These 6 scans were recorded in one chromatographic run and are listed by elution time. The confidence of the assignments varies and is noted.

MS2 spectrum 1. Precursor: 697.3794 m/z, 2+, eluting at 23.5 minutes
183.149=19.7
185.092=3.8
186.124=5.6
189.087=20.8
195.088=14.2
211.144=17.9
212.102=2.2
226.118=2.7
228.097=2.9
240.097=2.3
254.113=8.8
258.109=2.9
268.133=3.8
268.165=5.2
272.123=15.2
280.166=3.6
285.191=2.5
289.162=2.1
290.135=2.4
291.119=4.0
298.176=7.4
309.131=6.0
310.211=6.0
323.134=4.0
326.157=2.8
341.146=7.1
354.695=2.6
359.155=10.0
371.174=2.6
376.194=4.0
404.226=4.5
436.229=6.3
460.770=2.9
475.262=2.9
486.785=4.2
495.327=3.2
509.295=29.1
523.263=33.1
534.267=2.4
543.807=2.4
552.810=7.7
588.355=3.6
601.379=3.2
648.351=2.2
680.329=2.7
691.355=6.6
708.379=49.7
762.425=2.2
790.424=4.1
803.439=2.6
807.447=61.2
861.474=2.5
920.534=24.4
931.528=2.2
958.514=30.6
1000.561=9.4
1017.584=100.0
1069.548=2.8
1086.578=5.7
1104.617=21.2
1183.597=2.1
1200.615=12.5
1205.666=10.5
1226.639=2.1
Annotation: y2 +NR at 289.162; y3 +F at 436.229; y4 +S at 523.263; y5 +K(cam) at 708.379; y6 +V at 807.447; y6^2+ at 404.226; y7 +I at 920.534; y7^2+ at 460.770; y8 +P at 1017.584; y8^2+ at 509.295; y9 +S at 1104.617; y9^2+ at 552.810; y10 +T at 1205.666; b2 +TS at 189.087; b3 +T at 290.135; b9 at 958.514; y5-NH3 at 691.355; y6-NH3 at 790.424; y8-NH3 at 1000.561; y9-H2O^2+ at 543.807; b3-H2O at 272.123; b4-H2O at 359.155; int PI-CO at 183.149; int SP at 185.092; int PI at 211.144; int SPI-H2O at 280.166; int VK(cam) at 285.191; int SPI at 298.176; int PIV at 310.211; int PIVK(cam) at 495.327; int K(cam)SFN at 534.267
Putative peptide: TSTSPIVK(cam)SFNR
Assignment confidence: 90%
Explained intensity: 79%

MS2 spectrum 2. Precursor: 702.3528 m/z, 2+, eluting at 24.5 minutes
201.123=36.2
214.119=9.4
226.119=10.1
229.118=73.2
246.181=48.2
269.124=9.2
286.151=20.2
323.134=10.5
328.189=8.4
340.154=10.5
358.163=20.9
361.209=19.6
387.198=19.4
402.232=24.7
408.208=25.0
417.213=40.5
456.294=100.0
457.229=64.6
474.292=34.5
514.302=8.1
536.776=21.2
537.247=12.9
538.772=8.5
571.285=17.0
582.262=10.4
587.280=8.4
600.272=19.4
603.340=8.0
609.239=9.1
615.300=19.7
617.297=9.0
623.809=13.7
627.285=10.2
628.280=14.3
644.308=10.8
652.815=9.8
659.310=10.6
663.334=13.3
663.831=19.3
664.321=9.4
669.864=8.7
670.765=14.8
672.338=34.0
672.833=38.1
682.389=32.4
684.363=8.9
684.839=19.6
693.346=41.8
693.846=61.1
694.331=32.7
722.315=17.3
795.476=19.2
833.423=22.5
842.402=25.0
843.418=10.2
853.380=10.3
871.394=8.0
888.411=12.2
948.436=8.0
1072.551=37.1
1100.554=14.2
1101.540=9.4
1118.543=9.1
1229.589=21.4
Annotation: y4 at 514.302; y6 +PA at 682.389; y7 +L at 795.476; y8 +D(ca) at 948.436; y9^2+ +K at 538.772; y11^2+ +NN at 652.815; b2 +VN at 214.119; b5 +NKD(ca) at 609.239; b6 +L at 722.315; b10 at 1100.554; b11 +E at 1229.589; b11^2+ at 615.300; y2-H2O at 286.151; y10-NH3^2+ at 587.280; y11-NH3^2+ at 644.308; a10 at 1072.551; precursor-H2O^2+ at 693.346; precursor-NH3^2+ at 693.846
Putative peptide: VNNKDLPAPIER plus a calcium ion in place of two protons (+37.947 Da), site not determined
Assignment confidence: 90%

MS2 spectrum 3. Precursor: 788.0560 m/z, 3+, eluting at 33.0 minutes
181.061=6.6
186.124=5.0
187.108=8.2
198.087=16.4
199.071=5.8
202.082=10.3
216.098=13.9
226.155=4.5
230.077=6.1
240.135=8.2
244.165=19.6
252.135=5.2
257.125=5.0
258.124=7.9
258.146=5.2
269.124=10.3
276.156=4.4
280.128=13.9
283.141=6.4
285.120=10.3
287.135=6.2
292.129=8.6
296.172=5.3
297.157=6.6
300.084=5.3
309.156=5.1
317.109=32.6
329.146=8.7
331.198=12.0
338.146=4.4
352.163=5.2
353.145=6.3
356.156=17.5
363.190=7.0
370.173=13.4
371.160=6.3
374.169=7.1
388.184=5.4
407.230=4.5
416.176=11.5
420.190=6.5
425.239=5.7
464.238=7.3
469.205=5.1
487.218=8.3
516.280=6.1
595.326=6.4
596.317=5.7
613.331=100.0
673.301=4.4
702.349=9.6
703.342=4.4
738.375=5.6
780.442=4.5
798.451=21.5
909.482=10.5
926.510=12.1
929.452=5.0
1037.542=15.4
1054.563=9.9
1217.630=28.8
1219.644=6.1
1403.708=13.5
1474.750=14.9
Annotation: y2 +PK at 244.165; y3 +S at 331.198; y5 +GQ at 516.280; y6 +P at 613.331; y7 +K(cam) at 798.451; y8 +Q at 926.510; y9 +Q at 1054.563; y10 +Y at 1217.630; y11 +W at 1403.708; y11^2+ at 702.349; y12 +A at 1474.750; b3 +ASQ at 287.135; b4 +S at 374.169; y2-H2O at 226.155; y6-H2O at 595.326; y7-H2O at 780.442; y8-NH3 at 909.482; y9-NH3 at 1037.542; b3-H2O at 269.124; b4-H2O at 356.156; int SV at 187.108; int SQ-H2O at 198.087; int SN at 202.082; int SQ at 216.098; int ND at 230.077; int QQ at 257.125; int AW at 258.124; int PGQ at 283.141; int YQ at 292.129; int SND at 317.109; int NDV at 329.146; int PGQS at 370.173; int SVSN at 388.184; int VSND at 416.176; int YQQ at 420.190
Putative peptide: ASQSVSNDVAWYQQK(cam)PGQSPK
Assignment confidence: 90%
Explained intensity: 73%

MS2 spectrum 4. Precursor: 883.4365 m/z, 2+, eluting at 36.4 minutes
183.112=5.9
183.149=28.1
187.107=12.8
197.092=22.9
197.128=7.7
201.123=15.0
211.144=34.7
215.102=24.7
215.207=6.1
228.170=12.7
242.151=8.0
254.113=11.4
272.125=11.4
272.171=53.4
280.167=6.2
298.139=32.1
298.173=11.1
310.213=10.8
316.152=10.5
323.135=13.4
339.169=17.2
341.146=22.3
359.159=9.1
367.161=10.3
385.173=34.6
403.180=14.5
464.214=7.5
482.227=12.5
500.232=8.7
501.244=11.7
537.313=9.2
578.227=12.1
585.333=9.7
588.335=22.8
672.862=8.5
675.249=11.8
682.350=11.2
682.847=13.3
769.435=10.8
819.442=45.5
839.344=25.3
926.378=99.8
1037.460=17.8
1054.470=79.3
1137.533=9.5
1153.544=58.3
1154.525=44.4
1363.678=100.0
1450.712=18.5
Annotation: y4 at 578.227; y6 +FN at 839.344; y7 +S at 926.378; y8 +K at 1054.470; y9 +V at 1153.544; y11 +PI at 1363.678; y11^2+ at 682.350; y12 +S at 1450.712; b2 +(+26)-TS at 215.102; b3 +T at 316.152; b4 +S at 403.180; b5 +P at 500.232; b12^2+ at 672.862; y5-NH3 at 675.249; y8-NH3 at 1037.460; b2-H2O at 197.092; b3-H2O at 298.139; b4-H2O at 385.173; b5-H2O at 482.227; a2 at 187.107; int PI-CO at 183.149; int PI at 211.144; int VK at 228.170; int SPI-H2O at 280.167; int SPI at 298.173; int PIV at 310.213; y11^2+ 13C at 682.847
Putative peptide: (+26)-TSTSPIVKSFNRNEC(cam)
Assignment confidence: 90%
Explained intensity: 67%

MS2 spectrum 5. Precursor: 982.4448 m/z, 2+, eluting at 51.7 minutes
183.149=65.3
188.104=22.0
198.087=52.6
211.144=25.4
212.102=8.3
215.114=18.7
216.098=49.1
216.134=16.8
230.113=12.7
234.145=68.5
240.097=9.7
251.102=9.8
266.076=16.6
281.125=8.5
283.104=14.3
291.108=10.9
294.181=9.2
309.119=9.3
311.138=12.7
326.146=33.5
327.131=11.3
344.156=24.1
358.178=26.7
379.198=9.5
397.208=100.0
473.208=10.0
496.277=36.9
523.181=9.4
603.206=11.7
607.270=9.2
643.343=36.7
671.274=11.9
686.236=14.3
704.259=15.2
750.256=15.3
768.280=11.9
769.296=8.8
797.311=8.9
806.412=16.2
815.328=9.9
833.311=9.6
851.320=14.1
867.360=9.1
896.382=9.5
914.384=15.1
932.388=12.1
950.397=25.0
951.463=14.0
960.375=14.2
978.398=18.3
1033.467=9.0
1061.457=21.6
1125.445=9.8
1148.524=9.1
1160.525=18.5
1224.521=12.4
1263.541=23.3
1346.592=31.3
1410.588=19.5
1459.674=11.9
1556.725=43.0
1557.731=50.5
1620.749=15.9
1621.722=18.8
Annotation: y2 +SK at 234.145; y3 +Y at 397.208; y4 +V at 496.277; y5 +F at 643.343; y6 +Y at 806.412; y10 at 1148.524; y11 +D at 1263.541; y12 +M(ox) at 1410.588; b2 +NT at 216.098; b3 +Q at 344.156; y2-H2O at 216.134; y3-H2O at 379.198; y12-CH4SO at 1346.592; y13-CH4SO at 1459.674; y14-CH4SO at 1556.725; b2-H2O at 198.087; b3-H2O at 326.146; b3-NH3 at 327.131; a2 at 188.104; int PI-CO at 183.149; int PI at 211.144; int TQ-H2O at 212.102; int TQ at 230.113; int SY at 251.102; int YF at 311.138; int PIM(ox) at 358.178; int PIM(ox)D at 473.208; int PIM(ox)DTD(-h2o) at 671.274; y14-CH4SO 13C at 1557.731
Putative peptide: NTQPIM(ox)DTD(-h2o)GSYFVYSK
Assignment confidence: 50%
Could also be: NTQPIM(ox)DT(-h2o)DGSYFVYSK (confidence 20%); NTQPIM(ox)DTDGS(-h2o)YFVYSK (confidence 15%); NTQPIM(ox)D(-h2o)TDGSYFVYSK (confidence 10%)
The peaks do not settle the modification site.

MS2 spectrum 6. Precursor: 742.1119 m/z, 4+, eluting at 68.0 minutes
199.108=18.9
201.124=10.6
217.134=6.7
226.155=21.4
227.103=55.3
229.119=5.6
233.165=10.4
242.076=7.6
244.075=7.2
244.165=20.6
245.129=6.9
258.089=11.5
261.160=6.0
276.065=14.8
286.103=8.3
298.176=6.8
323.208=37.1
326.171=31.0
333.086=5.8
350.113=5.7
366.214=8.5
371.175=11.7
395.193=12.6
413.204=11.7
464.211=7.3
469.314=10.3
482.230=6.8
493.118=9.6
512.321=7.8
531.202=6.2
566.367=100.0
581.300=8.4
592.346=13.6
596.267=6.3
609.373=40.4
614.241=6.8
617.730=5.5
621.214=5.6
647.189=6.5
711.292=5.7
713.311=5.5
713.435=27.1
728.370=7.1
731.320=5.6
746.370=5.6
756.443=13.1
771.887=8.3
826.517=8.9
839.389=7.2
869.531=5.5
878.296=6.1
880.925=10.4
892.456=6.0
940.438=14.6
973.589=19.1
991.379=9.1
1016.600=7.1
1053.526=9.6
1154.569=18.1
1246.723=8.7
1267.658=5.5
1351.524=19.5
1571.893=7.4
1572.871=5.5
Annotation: none
Putative peptide: not identified

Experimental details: Digested with trypsin. Instrument and fragmentation method: Q Exactive, HCD.